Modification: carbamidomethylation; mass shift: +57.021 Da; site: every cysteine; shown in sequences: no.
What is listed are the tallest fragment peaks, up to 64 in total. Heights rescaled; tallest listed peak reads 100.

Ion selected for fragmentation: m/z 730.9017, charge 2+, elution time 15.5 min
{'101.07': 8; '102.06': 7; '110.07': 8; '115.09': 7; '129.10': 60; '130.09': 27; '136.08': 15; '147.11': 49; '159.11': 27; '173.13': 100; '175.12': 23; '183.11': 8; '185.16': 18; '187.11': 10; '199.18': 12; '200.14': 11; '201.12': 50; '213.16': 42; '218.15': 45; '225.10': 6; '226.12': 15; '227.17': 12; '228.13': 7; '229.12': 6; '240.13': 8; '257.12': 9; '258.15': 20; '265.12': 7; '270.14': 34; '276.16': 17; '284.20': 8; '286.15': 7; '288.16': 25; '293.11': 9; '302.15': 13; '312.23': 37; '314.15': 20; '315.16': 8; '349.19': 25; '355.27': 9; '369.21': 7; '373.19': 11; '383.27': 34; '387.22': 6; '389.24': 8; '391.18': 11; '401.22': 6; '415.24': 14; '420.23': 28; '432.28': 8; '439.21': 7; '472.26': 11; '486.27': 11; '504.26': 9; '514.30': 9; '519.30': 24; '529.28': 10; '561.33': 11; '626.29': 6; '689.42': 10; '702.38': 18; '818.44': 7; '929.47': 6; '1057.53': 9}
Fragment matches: 147.11 = y1; 218.15 = y2; 432.28 = y4; 561.33 = y5; 689.42 = y6; 201.12 = b2; 288.16 = b3; 387.22 = b4; 129.10 = y1-18; 130.09 = y1-17; 200.14 = y2-18; 401.22 = y7-17^2+; 529.28 = y9-17^2+; 183.11 = b2-18; 270.14 = b3-18; 173.13 = a2; 101.07 = imm. Q; 102.06 = imm. E
Interpretation: SISVQQEKETIAK, 0.99
Mods: none | Formula: C62H109N17O23 | Mass error: +0.4 ppm | Cleavages seen: 8 of 12 | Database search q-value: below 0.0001 | Protein: ATP synthase peripheral stalk subunit b, mitochondrial (Atp5pb, Q9CQQ7) | Neutral mass: 1459.789 Da | Order not shown by the fragments: S1-I2, Q5-E7, T10-I11

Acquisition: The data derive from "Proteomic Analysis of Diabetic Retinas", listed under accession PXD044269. Organism of origin: Mus musculus. Conditions of this sample: strain: C57BL/6J; material: retina; extract: global proteome (no glycan enrichment). For digestion, trypsin was used. Instrument = LTQ Orbitrap Velos; fragmentation = HCD.